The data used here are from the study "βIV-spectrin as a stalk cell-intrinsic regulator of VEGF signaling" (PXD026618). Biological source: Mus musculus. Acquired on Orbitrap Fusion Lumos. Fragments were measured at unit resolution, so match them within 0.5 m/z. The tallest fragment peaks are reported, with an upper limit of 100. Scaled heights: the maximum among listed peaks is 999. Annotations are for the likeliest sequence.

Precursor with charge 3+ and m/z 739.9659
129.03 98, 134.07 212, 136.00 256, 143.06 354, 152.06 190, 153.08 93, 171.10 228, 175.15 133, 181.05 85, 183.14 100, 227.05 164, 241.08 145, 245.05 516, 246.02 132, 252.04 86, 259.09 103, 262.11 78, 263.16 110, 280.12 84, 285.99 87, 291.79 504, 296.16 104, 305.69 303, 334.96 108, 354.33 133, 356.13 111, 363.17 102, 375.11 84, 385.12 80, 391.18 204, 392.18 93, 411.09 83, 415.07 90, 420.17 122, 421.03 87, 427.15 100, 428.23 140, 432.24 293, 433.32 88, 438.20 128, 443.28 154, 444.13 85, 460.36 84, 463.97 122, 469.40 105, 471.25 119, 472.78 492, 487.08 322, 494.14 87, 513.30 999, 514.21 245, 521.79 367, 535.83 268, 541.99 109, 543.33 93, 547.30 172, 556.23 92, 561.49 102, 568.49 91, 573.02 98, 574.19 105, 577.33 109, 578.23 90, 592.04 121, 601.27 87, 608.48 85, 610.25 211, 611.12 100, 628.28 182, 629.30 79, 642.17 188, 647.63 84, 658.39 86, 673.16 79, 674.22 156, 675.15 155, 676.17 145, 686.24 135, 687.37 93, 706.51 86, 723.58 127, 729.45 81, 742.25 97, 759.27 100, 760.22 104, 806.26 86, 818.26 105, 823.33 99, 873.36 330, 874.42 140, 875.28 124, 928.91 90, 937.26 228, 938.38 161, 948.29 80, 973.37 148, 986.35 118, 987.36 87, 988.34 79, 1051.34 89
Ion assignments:
mz,ion
175.15,y1
432.24,y3
547.30,y4
823.33,y6
937.26,y7
574.19,y9++
513.30,b5-H3PO4
610.25,b6-H3PO4
305.69,b6-H3PO4++
487.08,b9-H3PO4++
433.32,y3 13C
514.21,b5-H3PO4 13C
938.38,y7 13C
Assignment: SRDAT[+79.9663]PPVS[+79.9663]PINM[+15.9949]EDQER
ID confidence: moderate
Alternatives: S[+79.9663]RDATPPVS[+79.9663]PINM[+15.9949]EDQER (very low)
Observed mass: 2216.876 Da